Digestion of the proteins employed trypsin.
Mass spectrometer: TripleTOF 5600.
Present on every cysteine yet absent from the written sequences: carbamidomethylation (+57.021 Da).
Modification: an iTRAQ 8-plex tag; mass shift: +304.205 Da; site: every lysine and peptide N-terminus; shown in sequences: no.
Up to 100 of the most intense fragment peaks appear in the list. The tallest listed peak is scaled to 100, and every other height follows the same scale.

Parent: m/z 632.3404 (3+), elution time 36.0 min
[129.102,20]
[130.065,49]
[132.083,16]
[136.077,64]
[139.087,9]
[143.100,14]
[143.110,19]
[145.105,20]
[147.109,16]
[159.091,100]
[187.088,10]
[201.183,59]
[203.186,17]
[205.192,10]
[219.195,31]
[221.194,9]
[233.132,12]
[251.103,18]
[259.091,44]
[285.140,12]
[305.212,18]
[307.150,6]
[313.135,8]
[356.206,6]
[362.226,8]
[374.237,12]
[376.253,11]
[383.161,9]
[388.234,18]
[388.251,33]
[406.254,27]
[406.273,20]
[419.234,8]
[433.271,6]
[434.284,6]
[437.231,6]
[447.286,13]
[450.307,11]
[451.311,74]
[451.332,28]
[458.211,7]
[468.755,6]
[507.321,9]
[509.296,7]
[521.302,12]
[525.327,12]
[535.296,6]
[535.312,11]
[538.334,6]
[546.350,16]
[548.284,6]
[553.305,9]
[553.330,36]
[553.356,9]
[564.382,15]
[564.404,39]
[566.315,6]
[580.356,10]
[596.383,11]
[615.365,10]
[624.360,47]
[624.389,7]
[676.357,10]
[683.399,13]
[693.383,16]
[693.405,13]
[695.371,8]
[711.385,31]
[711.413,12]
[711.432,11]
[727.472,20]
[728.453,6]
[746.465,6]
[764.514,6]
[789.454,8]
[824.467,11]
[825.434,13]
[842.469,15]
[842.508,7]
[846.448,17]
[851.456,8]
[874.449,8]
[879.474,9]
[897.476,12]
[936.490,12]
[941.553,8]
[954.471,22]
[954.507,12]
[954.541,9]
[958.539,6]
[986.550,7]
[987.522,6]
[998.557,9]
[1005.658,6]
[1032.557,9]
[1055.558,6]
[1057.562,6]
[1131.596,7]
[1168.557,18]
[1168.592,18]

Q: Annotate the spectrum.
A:
451.31  y1 +K
564.40  y2 +L
727.47  y3 +Y
842.51  y4 +D
941.55  y5 +V
406.25  b1 +T
553.33  b2 +F
624.36  b3 +A
711.39  b4 +S
897.48  b5 +W
954.51  b6 +G
1168.59  b8 +VD
434.28  y1-NH3
824.47  y4-H2O
535.31  b2-H2O
693.38  b4-H2O
879.47  b5-H2O
936.49  b6-H2O
525.33  a2
683.40  a4
136.08  imm. Y
159.09  imm. W
305.21  tag ion

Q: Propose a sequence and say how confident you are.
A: TFASWGVDYLK
Est. probability: 99%

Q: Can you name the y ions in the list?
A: y1, y2, y3, y4 and y5.

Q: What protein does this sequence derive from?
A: Alpha-galactosidase (Ahy_B05g074294, A0A444YYF7), residues 160 to 170.

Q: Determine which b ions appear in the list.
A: b1, b2, b3, b4, b5, b6 and b8.

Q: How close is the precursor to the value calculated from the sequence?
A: Calculated m/z: 632.3556; error: -24.1 ppm.